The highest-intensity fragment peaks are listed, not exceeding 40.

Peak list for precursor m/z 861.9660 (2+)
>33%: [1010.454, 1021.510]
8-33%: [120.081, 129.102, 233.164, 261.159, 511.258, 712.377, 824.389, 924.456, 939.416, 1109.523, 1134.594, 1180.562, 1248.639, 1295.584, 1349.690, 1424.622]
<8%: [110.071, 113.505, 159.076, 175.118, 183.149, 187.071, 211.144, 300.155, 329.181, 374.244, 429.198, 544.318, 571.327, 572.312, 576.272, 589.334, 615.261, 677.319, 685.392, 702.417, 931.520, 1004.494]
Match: FLLTNLPPDYNFIR, near certain
PTMs: none | Chemical formula: C83H123N19O21 | Error: +1.9 ppm | Source protein: Alpha-2-macroglobulin domain protein (Amuc_1565, B2ULJ9) | Residues: 350-363 | Taxon: Akkermansia muciniphila
Fragment ions:
  120.081 imm. F
  175.118 y1+
  183.149 int. LP-CO
  211.144 int. LP
  233.164 a2+
  261.159 b2+
  329.181 int. LTN
  374.244 b3+
  511.258 y8++
  571.327 b5-H2O+
  572.312 b5-NH3+
  589.334 b5+
  685.392 b6-NH3+
  702.417 b6+
  712.377 y5+
  924.456 y7+
  1021.510 y8+
  1134.594 y9+
  1248.639 y10+
  1349.690 y11+
Likely co-fragmented peptide: DAIEDAVADFTANESR (2+), giving b2+ 187.071, b3+ 300.155, b4+ 429.198, y5+ 576.272, b6+ 615.261, y6+ 677.319, y7+ 824.389, y8+ 939.416, y9+ 1010.454, y10+ 1109.523, y11+ 1180.562, y12+ 1295.584, y13+ 1424.622

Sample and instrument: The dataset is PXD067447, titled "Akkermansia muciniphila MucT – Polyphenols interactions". The sample is from Akkermansia muciniphila ATCC BAA-835. Proteins were proteolysed with trypsin. The fragmentation method was HCD, and the measurements were made on Orbitrap Exploris 480.